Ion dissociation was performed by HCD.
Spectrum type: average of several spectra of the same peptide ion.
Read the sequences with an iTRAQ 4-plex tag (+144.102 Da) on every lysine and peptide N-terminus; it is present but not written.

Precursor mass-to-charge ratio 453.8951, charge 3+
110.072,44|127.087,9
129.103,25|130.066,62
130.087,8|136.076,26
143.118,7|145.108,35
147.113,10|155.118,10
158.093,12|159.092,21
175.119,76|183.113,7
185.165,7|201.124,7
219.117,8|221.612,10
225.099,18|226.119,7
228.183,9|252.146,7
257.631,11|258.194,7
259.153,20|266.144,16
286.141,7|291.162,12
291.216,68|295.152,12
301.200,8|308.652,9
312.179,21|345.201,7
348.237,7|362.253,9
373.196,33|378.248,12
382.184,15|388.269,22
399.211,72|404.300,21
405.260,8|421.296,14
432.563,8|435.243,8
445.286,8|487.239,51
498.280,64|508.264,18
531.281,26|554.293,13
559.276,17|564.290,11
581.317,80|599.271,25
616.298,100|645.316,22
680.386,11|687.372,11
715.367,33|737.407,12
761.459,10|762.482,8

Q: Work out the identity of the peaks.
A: 175.119 is y1 +R, 312.179 is y2 +H, 399.211 is y3 +S, 498.280 is y4 +V, 645.316 is y5 +M(ox), 259.153 is b1 +N, 373.196 is b2 +N, 559.276 is b3 +W, 616.298 is b4 +G, 715.367 is b5 +V, 158.093 is y1-NH3, 295.152 is y2-NH3, 382.184 is y3-NH3, 581.317 is y5-CH4SO, 680.386 is y6-CH4SO, 737.407 is y7-CH4SO, 599.271 is b4-NH3, 345.201 is a2, 531.281 is a3, 687.372 is a5, 432.563 is precursor-CH4SO+++, 225.099 is internal SH, 110.072 is immonium H, 159.092 is immonium W, 145.108 is intact tag

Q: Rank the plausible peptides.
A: NNWGVM(ox)VSHR
P(correct): 99%

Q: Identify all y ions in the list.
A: y1, y2, y3, y4 and y5.